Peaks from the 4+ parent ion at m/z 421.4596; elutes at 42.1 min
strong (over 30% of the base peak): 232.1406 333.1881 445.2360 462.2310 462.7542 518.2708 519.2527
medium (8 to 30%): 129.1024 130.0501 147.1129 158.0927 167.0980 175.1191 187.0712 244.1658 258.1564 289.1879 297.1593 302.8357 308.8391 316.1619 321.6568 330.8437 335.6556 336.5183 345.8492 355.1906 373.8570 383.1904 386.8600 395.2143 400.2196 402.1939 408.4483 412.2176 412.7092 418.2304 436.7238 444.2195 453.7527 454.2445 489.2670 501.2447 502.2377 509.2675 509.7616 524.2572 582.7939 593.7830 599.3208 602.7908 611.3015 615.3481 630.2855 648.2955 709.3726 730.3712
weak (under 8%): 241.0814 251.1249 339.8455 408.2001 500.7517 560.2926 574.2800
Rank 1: none found
Observed mass: 1681.809 Da

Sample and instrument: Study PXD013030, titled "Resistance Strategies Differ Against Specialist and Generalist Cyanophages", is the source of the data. Sample details: organism: Synechococcus; treatment: cyanophage infection. The digest was prepared with trypsin. Instrument and fragmentation method: Q Exactive, HCD.